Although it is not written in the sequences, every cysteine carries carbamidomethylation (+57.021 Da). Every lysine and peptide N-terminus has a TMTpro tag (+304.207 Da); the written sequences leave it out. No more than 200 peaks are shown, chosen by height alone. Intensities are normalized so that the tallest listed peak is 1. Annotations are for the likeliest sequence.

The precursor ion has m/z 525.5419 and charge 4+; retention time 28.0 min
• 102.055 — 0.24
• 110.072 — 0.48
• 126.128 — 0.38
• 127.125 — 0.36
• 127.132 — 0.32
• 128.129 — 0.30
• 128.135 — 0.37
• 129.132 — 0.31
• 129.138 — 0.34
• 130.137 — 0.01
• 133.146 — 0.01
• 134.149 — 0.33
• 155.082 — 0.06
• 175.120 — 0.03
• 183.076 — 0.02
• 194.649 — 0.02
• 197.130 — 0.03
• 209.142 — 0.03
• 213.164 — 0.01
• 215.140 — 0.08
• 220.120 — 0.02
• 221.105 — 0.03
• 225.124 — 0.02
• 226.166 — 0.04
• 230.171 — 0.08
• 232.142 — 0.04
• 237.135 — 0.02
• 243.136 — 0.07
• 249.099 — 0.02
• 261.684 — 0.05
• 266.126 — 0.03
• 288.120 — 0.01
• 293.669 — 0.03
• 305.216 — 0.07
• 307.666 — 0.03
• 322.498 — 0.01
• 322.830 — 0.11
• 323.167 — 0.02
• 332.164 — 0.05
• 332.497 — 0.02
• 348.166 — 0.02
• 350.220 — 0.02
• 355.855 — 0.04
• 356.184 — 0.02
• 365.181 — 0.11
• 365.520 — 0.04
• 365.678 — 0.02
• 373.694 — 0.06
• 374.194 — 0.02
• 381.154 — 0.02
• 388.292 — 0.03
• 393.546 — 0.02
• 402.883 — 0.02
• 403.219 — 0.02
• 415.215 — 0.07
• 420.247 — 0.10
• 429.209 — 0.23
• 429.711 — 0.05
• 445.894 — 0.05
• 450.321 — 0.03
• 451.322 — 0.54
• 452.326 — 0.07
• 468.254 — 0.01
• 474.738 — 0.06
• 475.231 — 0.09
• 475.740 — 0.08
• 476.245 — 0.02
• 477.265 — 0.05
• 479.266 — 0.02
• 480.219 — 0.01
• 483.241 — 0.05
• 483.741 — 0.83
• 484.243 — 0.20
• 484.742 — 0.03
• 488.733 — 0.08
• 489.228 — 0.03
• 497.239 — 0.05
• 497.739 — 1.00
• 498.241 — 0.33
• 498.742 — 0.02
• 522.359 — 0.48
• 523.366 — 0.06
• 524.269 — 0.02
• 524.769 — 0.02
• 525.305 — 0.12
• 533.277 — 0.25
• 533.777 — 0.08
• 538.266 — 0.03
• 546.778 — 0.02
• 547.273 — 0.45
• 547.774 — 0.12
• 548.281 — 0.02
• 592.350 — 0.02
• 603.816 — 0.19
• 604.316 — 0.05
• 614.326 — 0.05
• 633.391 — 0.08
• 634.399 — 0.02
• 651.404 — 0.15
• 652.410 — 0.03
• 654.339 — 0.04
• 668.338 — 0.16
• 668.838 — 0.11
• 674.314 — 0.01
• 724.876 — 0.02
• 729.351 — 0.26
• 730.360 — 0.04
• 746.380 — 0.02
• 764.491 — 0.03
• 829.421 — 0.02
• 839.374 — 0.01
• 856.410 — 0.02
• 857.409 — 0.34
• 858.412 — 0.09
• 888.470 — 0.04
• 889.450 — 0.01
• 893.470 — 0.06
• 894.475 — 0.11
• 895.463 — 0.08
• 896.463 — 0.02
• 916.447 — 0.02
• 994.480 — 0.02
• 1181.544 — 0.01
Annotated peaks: 102.055 imm E, 110.072 imm H, 126.128 tag reporter, 127.125 tag reporter, 127.132 tag reporter, 128.129 tag reporter, 128.135 tag reporter, 129.132 tag reporter, 129.138 tag reporter, 130.137 tag reporter, 133.146 tag reporter, 134.149 tag reporter, 209.142 int. HV-CO, 215.140 int. LE-CO, 225.124 int. LE-H2O, 226.166 y_1++, 237.135 int. HV, 243.136 int. LE, 261.684 y_2++, 266.126 int. QH, 305.216 intact tag, 307.666 b_3++, 332.164 b_6+++, 332.497 b_6+++ isotope, 350.220 int. HVL, 365.181 b_4++, 381.154 int. HDQ, 402.883 b_8+++, 403.219 b_8+++ isotope, 420.247 b_1, 429.209 b_5++, 429.711 b_5++ isotope, 445.894 b_9+++, 451.322 y_1, 452.326 y_1 isotope, 477.265 b_2, 479.266 int. HVLE, 480.219 int. DQHV, 488.733 b_6-H2O++, 489.228 b_6-NH3++, 497.739 b_6++, 498.241 b_6++ isotope, 498.742 b_6++ 2nd isotope, 522.359 y_2, 523.366 y_2 isotope, 538.266 b_7-H2O++, 547.273 b_7++, 547.774 b_7++ isotope, 548.281 b_7++ 2nd isotope, 603.816 b_8++, 604.316 b_8++ isotope, 614.326 b_3, 633.391 y_3-H2O, 634.399 y_3-H2O isotope, 651.404 y_3, 652.410 y_3 isotope, 668.338 b_9++, 668.838 b_9++ isotope, 724.876 b_10++, 729.351 b_4, 730.360 b_4 isotope, 764.491 y_4, 829.421 a_5, 857.409 b_5, 858.412 b_5 isotope, 994.480 b_6
Peptide: DGHDQHVLELEAK
Estimated confidence: confident, 99%
PTMs: only the fixed ones | Monoisotopic mass: 2098.1304 Da | Bond coverage: 12 of 12 | Organism: Mus musculus | Residues whose order the peaks leave open: none

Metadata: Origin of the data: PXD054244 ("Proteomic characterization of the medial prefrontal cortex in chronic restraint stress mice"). In terms of species, the sample is from Mus musculus. The sample: material: medial prefrontal cortex. Proteolysis: trypsin. Note that the instrument was Orbitrap Fusion Lumos.